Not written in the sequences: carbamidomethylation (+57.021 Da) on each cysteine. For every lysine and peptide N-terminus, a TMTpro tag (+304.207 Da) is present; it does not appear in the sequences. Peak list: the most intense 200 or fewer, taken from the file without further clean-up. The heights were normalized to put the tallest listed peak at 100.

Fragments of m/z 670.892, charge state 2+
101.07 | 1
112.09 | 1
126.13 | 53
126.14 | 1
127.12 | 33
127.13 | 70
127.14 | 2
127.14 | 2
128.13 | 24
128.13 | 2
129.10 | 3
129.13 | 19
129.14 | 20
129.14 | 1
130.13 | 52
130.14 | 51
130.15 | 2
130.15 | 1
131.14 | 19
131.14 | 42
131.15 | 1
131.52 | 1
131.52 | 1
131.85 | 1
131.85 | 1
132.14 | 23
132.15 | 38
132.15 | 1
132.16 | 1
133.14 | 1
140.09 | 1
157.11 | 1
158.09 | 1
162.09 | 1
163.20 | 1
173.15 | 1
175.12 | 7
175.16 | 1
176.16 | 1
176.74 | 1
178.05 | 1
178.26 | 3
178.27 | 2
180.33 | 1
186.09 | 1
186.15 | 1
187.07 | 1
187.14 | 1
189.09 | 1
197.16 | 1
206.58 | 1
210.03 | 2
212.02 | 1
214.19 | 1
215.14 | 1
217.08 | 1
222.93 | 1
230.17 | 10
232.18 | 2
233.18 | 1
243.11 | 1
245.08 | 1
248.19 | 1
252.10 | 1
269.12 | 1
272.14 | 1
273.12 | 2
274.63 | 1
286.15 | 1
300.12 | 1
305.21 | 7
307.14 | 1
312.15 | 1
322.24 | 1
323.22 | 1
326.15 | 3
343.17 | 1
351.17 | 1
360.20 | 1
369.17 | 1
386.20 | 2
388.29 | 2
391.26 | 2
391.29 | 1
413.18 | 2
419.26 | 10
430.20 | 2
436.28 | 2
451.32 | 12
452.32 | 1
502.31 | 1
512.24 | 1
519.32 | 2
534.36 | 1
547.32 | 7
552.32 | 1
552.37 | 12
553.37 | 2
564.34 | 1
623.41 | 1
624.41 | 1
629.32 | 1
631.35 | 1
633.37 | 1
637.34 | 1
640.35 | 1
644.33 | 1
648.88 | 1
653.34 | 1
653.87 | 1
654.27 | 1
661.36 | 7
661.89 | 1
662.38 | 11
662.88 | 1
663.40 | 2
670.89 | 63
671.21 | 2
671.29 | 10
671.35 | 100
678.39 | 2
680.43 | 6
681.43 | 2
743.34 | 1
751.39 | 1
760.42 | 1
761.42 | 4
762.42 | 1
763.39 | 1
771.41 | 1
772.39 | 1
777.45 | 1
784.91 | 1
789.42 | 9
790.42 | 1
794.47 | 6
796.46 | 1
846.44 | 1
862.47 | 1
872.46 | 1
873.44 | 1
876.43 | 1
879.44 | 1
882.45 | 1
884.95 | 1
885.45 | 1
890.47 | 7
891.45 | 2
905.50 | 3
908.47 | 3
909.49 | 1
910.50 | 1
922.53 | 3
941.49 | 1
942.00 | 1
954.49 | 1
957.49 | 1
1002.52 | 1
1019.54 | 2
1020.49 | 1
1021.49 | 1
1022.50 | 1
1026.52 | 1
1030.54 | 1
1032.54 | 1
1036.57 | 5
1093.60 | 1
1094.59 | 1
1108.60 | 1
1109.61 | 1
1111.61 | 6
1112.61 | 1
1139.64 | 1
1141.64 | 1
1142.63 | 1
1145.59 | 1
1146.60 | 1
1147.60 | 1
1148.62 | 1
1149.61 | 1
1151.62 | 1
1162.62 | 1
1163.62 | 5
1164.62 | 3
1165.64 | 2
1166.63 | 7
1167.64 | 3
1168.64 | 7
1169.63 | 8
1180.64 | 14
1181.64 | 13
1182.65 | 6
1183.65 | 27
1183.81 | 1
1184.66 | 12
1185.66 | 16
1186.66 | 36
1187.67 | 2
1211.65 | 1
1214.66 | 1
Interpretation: GGQNQTK
Est. probability: 0.98
Modifications: only the fixed ones | Molecular formula: C44[13C]14H99N13[15N]4O18 | Bonds covered: 5 of 6 | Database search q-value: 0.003 | Residues the ladder does not order: G1-G2
Peak labels:
451.32	y1
552.37	y2
680.43	y3
794.47	y4
922.53	y5
419.26	b2
547.32	b3
661.36	b4
789.42	b5
890.47	b6
534.36	y2-H2O
663.40	y3-NH3
777.45	y4-NH3
905.50	y5-NH3
644.33	b4-NH3
771.41	b5-H2O
772.39	b5-NH3
872.46	b6-H2O
873.44	b6-NH3
391.26	a2
519.32	a3
633.37	a4
761.42	a5
862.47	a6
661.89	precursor-H2O++
662.38	precursor-NH3++
670.89	precursor++
101.07	immonium Q
305.21	tag ion
126.13	reporter ion
126.14	reporter ion
127.12	reporter ion
127.13	reporter ion
127.14	reporter ion
127.14	reporter ion
128.13	reporter ion
128.13	reporter ion
129.13	reporter ion
129.14	reporter ion
129.14	reporter ion
130.13	reporter ion
130.14	reporter ion
130.15	reporter ion
131.14	reporter ion
131.14	reporter ion
131.15	reporter ion
132.14	reporter ion
132.15	reporter ion
132.15	reporter ion
133.14	reporter ion
452.32	y1 13C
553.37	y2 13C
662.88	precursor-NH3++ 13C
681.43	y3 13C
790.42	b5 13C

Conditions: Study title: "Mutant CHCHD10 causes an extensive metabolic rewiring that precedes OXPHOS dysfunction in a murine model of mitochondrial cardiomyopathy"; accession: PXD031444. The sample was sourced from Mus musculus. Experimental condition: material: heart. Enzyme used for proteolysis: trypsin. Note that the data were acquired on Orbitrap Fusion Lumos with HCD fragmentation.